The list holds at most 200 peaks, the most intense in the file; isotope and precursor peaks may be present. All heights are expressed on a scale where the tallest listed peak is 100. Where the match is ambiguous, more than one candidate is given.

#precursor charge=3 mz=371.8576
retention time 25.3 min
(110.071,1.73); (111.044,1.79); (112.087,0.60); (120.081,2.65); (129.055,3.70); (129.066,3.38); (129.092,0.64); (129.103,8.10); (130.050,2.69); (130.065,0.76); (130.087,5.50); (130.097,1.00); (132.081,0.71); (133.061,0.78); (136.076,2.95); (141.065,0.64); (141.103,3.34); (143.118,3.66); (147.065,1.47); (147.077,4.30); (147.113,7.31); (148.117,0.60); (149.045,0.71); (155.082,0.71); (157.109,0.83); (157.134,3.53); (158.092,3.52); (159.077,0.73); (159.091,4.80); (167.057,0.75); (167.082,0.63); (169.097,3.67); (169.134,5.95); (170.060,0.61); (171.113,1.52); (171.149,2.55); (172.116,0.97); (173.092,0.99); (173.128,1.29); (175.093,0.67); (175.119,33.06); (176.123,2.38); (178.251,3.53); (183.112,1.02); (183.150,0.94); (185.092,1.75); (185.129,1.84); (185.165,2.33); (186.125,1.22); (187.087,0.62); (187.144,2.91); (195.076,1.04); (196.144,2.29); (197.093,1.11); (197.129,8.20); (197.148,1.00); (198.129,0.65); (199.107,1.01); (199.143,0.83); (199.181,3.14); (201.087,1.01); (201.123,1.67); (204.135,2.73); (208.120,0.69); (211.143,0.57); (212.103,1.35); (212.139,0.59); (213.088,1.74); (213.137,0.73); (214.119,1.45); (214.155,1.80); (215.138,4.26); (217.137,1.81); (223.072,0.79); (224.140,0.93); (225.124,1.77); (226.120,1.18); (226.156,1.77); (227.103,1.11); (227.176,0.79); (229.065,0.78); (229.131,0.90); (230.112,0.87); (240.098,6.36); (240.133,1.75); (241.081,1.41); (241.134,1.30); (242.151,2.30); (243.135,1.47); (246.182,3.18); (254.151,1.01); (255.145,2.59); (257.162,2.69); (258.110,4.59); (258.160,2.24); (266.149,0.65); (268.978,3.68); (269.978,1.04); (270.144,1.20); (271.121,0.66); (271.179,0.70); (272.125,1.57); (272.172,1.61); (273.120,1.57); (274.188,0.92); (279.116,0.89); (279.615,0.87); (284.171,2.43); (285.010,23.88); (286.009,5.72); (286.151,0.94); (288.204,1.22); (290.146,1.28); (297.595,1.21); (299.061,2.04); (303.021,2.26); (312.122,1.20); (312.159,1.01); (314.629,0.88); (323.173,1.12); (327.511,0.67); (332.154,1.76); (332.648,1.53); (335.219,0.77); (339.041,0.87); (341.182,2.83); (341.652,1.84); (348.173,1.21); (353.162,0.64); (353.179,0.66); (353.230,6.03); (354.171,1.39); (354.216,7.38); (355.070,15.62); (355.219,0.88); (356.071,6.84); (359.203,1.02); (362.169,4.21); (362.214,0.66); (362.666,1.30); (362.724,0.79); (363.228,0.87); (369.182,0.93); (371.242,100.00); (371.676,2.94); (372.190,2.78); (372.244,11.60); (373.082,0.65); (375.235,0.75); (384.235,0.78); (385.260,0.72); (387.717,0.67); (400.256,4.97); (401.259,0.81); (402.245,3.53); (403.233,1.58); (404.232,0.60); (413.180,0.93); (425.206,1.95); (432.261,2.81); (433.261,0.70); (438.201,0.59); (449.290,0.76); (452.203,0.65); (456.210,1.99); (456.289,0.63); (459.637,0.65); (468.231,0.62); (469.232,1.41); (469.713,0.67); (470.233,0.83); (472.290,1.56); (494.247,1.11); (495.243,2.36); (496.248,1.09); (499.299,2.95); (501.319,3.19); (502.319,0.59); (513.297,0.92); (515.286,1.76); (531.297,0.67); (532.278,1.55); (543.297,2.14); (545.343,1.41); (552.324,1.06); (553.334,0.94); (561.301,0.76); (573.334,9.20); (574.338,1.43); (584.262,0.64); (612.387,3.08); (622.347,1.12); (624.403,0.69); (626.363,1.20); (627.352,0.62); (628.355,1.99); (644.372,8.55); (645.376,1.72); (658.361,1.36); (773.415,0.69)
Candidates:
  DPKDPEWVK [fairly high, 90%]
Error: +0.7 ppm; Stretches of unproven order: D1-P2
Peak identities: y1-H2O (129.10), y1-NH3 (130.09), y1 (147.11), y1 iso1 (148.12), Imm-W (159.09), a2 (185.09), b2-H2O (195.08), y3-NH3(2+) (208.12), b2 (213.09), y2 (246.18), b3-H2O (323.17), b6-H2O(2+) (332.65), b3 (341.18), b6(2+) (341.65), y3 (432.26), y3 iso1 (433.26), b4-H2O (438.20), b4 (456.21), y4-H2O (543.30), y4 (561.30), y5 (658.36)

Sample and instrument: Biological source: Moorella thermoacetica ATCC 39073. Experimental condition: strain: ATCC 39073. Digestion of the proteins employed trypsin. The fragmentation method was HCD, and the measurements were made on Orbitrap Fusion Lumos.